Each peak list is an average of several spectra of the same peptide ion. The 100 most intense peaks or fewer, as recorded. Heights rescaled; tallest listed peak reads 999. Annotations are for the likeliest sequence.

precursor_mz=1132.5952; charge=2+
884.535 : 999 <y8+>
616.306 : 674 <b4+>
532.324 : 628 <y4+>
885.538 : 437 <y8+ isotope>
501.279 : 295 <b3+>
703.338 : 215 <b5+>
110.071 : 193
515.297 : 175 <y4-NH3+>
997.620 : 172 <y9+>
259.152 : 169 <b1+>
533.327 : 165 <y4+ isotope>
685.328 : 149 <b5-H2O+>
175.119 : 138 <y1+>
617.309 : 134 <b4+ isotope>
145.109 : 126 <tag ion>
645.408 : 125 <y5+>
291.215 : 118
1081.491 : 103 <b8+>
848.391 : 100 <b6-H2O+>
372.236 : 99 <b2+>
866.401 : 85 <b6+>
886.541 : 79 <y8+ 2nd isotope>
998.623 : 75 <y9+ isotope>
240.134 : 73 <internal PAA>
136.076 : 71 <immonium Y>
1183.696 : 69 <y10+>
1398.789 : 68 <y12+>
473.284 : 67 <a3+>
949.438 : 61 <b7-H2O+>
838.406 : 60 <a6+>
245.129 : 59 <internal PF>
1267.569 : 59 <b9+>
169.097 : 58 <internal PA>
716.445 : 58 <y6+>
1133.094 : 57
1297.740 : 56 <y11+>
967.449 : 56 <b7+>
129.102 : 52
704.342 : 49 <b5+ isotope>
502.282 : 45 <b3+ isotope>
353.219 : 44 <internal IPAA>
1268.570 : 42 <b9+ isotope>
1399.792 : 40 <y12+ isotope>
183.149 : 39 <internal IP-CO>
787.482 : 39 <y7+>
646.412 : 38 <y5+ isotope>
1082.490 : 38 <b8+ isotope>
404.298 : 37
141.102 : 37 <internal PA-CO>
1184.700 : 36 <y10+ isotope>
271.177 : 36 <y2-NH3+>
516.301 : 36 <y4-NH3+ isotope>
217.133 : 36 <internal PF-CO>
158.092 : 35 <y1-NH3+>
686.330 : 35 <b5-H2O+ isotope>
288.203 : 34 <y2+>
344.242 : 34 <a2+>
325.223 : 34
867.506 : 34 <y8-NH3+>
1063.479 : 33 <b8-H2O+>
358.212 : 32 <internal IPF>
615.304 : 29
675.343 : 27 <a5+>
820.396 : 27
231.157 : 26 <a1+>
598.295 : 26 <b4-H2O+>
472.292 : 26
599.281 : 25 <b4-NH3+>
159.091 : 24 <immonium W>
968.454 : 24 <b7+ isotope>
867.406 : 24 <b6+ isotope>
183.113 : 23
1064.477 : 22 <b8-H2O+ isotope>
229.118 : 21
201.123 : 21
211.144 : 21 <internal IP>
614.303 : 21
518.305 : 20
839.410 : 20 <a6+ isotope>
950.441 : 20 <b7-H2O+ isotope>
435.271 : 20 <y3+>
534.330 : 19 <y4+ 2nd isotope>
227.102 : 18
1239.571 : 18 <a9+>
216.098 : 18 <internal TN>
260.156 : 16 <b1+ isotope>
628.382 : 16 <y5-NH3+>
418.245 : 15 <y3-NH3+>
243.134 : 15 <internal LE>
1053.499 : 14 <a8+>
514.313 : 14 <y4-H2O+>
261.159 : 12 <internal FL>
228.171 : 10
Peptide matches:
1. [+144.1021]-NLEDSYTNWIPAAIPFLR (0.99)
Calculated monoisotopic mass: 2263.1759 Da
Matched intensity: 91%
Bond coverage: 17 of 17
Stretches of unproven order: none

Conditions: The sample derives from Plasmodium falciparum. How were the ions fragmented? By HCD.